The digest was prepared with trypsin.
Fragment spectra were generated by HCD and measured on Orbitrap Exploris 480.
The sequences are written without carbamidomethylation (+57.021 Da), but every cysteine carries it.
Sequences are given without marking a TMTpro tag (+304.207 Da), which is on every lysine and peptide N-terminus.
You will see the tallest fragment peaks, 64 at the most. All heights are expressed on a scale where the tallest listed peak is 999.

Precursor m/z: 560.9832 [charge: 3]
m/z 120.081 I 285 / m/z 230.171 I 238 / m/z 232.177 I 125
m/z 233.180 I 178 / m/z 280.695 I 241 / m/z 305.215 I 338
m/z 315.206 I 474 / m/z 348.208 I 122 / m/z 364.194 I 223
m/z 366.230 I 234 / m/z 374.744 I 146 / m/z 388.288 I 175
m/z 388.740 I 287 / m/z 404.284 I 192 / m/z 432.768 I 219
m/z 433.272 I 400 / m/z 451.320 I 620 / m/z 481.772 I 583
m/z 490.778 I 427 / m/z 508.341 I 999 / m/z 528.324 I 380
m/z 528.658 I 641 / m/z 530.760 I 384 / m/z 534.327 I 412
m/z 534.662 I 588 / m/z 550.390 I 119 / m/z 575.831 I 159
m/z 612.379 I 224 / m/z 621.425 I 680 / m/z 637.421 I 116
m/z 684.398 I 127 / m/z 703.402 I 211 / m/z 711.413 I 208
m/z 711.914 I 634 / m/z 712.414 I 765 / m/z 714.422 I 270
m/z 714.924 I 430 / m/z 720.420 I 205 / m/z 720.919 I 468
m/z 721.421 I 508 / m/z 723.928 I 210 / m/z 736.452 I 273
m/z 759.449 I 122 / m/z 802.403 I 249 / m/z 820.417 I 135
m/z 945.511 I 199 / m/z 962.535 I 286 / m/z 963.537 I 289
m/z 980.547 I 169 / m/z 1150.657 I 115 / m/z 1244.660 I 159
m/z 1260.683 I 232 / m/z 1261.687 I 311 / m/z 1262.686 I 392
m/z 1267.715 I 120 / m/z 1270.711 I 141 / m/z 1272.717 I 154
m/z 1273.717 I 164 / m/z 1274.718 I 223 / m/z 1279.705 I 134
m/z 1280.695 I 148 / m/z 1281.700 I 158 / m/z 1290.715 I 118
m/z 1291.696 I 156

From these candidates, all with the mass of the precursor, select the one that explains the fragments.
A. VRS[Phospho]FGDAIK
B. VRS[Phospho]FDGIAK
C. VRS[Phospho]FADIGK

C
Totals of matched b and y ions: 4 for A, 4 for B and 8 for C.

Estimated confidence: 99%
Annotation:
120.081 → Imm-F
280.695 → b2²⁺
305.215 → whole tag
315.206 → b3-H3PO4²⁺
364.194 → b3²⁺
388.740 → b4-H3PO4²⁺
404.284 → b1
451.320 → y1
481.772 → b6-H3PO4²⁺
508.341 → y2
528.324 → precursor-H3PO4³⁺
528.658 → precursor-H3PO4³⁺ M+1
530.760 → b6²⁺
621.425 → y3
736.452 → y4
962.535 → b6-H3PO4
963.537 → b6-H3PO4 M+1